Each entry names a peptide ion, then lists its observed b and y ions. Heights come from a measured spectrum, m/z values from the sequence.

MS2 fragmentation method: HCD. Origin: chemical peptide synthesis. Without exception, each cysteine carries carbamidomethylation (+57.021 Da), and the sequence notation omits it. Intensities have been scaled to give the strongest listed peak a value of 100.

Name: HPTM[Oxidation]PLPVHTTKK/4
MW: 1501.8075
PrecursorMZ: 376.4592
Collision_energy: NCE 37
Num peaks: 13
147.113 22 y1
235.119 100 b2
242.105 10 b4++
275.208 12 y2
307.685 10 y5++
336.167 36 b3
376.255 14 y3
405.745 5 y7++
477.303 19 y4
483.202 69 b4
614.362 26 y5
713.430 6 y6
810.483 11 y7

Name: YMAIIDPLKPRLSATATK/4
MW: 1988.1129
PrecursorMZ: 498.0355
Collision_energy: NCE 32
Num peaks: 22
147.113 7 y1
248.160 5 y2
295.111 11 b2
319.198 1 y3
366.148 5 b3
428.266 26 y12+++
466.609 4 y13+++
472.780 5 y9++
504.303 10 y14+++
536.827 7 y10++
541.998 6 y15+++
565.677 23 y16+++
593.369 7 y11++
609.357 5 y17+++
641.896 100 y12++
691.398 2 y7
699.409 36 y13++
755.951 50 y14++
812.493 8 y15++
848.012 5 y16++
944.552 7 y9
1072.647 1 y10

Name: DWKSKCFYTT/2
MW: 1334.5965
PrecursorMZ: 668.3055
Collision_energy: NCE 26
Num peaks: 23
120.066 11 y1
221.113 57 y2
302.114 48 b2
384.177 8 y3
403.187 1 b6++
430.208 9 b3
453.705 1 y7++
476.721 3 b7++
517.241 8 b4
517.752 51 y8++
531.245 2 y4
558.253 30 b8++
608.776 64 b9++
610.792 100 y9++
645.336 8 b5
691.276 4 y5
805.366 5 b6
819.371 6 y6
906.403 35 y7
952.435 10 b7
1034.498 20 y8
1115.498 22 b8
1216.546 2 b9

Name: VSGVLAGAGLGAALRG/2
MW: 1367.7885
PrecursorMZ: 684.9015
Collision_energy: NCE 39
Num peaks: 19
187.108 17 b2
232.140 6 y2
244.129 86 b3
343.198 16 b4
345.224 5 y3
416.262 7 y4
456.282 2 b5
487.299 6 y5
544.320 32 y6
584.340 1 b7
657.404 10 y7
714.426 40 y8
785.463 20 y9
842.484 100 y10
913.521 93 y11
1026.605 65 y12
1125.674 2 y13
1182.695 7 y14
1269.727 4 y15

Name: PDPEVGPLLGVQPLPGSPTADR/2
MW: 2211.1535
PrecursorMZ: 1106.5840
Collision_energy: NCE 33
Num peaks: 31
175.119 19 y1
213.087 25 b2
290.146 2 y2
310.140 5 b3
361.183 2 y3
439.182 45 b4
538.251 24 b5
559.283 21 y5
595.272 18 b6
646.315 4 y6
703.337 4 y7
800.390 84 y8
805.409 12 b8
809.452 3 y16++
837.962 3 y17++
913.474 5 y9
918.493 10 b9
975.515 5 b10
1000.544 20 y20++
1010.527 100 y10
1074.583 6 b11
1138.585 36 y11
1202.642 6 b12
1237.654 14 y12
1294.675 97 y13
1407.759 26 y14
1412.778 3 b14
1520.843 5 y15
1617.896 37 y16
1674.917 69 y17
1773.986 10 y18

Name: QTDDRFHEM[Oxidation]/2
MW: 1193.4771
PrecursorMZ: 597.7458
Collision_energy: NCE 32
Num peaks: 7
166.053 100 y1
230.114 35 b2
295.096 44 y2
450.702 37 b7++
515.223 62 b8++
900.396 51 b7
965.378 57 y7

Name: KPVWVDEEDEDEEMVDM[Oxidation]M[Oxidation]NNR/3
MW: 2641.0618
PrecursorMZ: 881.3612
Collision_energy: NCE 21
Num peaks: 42
175.119 9 y1
226.155 2 b2
289.162 10 y2
325.223 6 b3
349.141 4 y5++
403.205 11 y3
406.655 10 y6++
456.189 17 y7++
511.303 5 b4
521.709 21 y8++
549.759 2 b9++
550.240 12 y4
586.231 9 y9++
610.371 5 b5
614.280 3 b10++
650.752 3 y10++
671.794 14 b11++
697.276 16 y5
708.265 2 y11++
725.398 5 b6
736.315 23 b12++
800.836 80 b13++
812.303 100 y6
866.356 49 b14++
911.371 49 y7
915.891 24 b15++
973.404 10 b16++
983.483 5 b8
1042.411 23 y8
1046.922 5 b17++
1098.510 6 b9
1120.439 2 b18++
1171.454 10 y9
1177.461 4 b19++
1227.553 8 b10
1234.482 3 b20++
1300.497 2 y10
1342.580 7 b11
1471.622 9 b12
1600.665 13 b13
1731.705 5 b14
1830.774 1 b15

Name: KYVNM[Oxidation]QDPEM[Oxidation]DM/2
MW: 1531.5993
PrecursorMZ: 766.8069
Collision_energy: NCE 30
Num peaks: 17
150.058 11 y1
265.085 28 y2
292.166 7 b2
391.234 23 b3
412.121 34 y3
448.203 6 b7++
496.729 3 b8++
561.250 3 b9++
634.768 4 b10++
638.216 54 y5
652.312 10 b5
692.281 4 b11++
753.243 5 y6
780.371 11 b6
895.398 100 b7
1121.493 30 b9
1268.529 6 b10

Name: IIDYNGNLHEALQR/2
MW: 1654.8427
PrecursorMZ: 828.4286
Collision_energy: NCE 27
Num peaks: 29
175.119 16 y1
227.175 19 b2
303.178 15 y2
342.202 34 b3
416.262 14 y3
487.299 29 y4
505.266 4 b4
519.278 6 y9++
576.299 15 y10++
616.341 30 y5
619.309 4 b5
657.831 58 y11++
676.330 3 b6
715.345 100 y12++
753.400 54 y6
771.887 32 y13++
790.373 5 b7
866.484 18 y7
903.457 8 b8
980.527 9 y8
1037.549 41 y9
1040.516 11 b9
1151.592 36 y10
1169.559 9 b10
1240.596 8 b11
1314.655 11 y11
1353.680 5 b12
1429.682 33 y12
1481.738 5 b13

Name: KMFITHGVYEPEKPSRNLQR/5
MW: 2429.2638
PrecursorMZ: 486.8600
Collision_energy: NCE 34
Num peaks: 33
175.119 44 y1
260.143 2 b2
290.835 5 y7+++
303.178 5 y2
379.705 3 b6++
387.222 7 y6++
408.215 11 b7++
408.898 31 y10+++
416.262 3 y3
435.749 100 y7++
457.749 4 b8++
499.796 46 y8++
530.305 6 y4
539.281 5 b9++
558.297 6 y14+++
564.318 27 y9++
582.296 3 b15+++
603.802 4 b10++
603.983 20 y15+++
612.844 73 y10++
621.343 4 b5
637.666 9 y16+++
652.329 3 b11++
675.361 7 y17+++
677.365 11 y11++
724.383 8 y18+++
758.897 24 y12++
808.431 6 y13++
829.424 3 b14++
836.942 24 y14++
870.490 3 y7
905.471 3 y15++
914.492 3 b8

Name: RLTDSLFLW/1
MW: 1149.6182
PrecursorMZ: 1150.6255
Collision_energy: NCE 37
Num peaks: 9
205.097 6 y1
270.192 3 b2
318.181 4 y2
371.240 8 b3
486.267 100 b4
573.299 10 b5
686.383 7 b6
833.452 9 b7
946.536 10 b8

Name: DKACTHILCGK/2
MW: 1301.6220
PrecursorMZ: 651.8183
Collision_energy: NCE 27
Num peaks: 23
147.113 10 y1
204.134 32 y2
244.129 30 b2
315.166 19 b3
364.165 58 y3
470.239 2 b8++
475.197 11 b4
477.249 50 y4
494.739 6 y8++
530.257 54 y9++
550.255 11 b9++
576.245 8 b5
590.333 22 y5
594.305 100 y10++
713.304 19 b6
727.392 28 y6
826.388 38 b7
828.440 31 y7
939.472 36 b8
988.470 49 y8
1059.507 75 y9
1099.502 19 b9
1156.524 8 b10

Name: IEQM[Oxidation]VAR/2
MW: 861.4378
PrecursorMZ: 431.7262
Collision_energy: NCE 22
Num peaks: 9
175.119 7 y1
243.134 56 b2
246.156 5 y2
310.663 27 y5++
345.224 5 y3
375.184 14 y6++
492.260 21 y4
620.318 100 y5
749.361 51 y6

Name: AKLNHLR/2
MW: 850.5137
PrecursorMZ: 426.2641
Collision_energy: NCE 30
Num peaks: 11
175.119 15 y1
200.139 18 b2
288.203 6 y2
313.223 6 b3
326.698 10 y5++
390.746 29 y6++
425.262 13 y3
539.305 46 y4
564.325 2 b5
652.389 100 y5
780.484 1 y6